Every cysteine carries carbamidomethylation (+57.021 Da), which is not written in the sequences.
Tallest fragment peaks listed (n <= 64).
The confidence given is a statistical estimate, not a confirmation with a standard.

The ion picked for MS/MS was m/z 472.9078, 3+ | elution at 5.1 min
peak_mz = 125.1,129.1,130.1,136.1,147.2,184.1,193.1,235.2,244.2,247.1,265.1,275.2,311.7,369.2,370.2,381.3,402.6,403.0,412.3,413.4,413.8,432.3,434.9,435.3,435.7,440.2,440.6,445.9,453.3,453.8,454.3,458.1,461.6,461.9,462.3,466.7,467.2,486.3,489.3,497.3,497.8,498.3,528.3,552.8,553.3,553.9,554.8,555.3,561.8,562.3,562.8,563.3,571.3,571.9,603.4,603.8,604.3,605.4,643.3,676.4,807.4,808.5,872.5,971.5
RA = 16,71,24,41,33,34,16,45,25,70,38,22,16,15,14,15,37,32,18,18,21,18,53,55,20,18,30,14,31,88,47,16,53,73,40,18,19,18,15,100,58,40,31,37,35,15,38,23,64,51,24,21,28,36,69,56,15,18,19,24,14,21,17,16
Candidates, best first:
1. NPPHVAHEM[+15.9949]LQK 99%
Mods: oxidation on M9
Chemical formula: C61H97N19O18S
Calculated monoisotopic mass: 1415.6980 Da
Share of listed intensity explained: 22%
Bond coverage: 7 of 11
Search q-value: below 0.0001
Protein's organism: Nitrosopumilus maritimus
Measured neutral mass: 1415.702 Da
Residues whose order the peaks leave open: A6-L10
Peak labels:
* 129.1 = y1-H2O
* 147.2 = y1
* 184.1 = a2
* 275.2 = y2
* 402.6 = y10 3+
* 435.3 = y11 3+
* 467.2 = parent-H2O 3+
* 486.3 = y8 2+
* 554.8 = y9 2+
* 571.9 = b10 2+
* 603.4 = y10 2+
* 872.5 = y7
* 971.5 = y8

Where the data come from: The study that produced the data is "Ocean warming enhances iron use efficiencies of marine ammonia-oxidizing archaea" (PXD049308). The sample derives from Nitrosopumilus maritimus SCM1. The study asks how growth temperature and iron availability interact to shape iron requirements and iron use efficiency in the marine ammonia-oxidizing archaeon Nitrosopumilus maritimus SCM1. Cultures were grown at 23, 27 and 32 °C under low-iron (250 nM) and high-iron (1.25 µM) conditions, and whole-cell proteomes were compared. Experimental condition: strain: SCM1; material: whole cells; medium: trace metal clean medium with 1 mM ammonia. The peptides come from proteins digested with trypsin. The instrument in this experiment was Orbitrap Fusion. Fragment masses are of low resolution, good to about 0.5 m/z.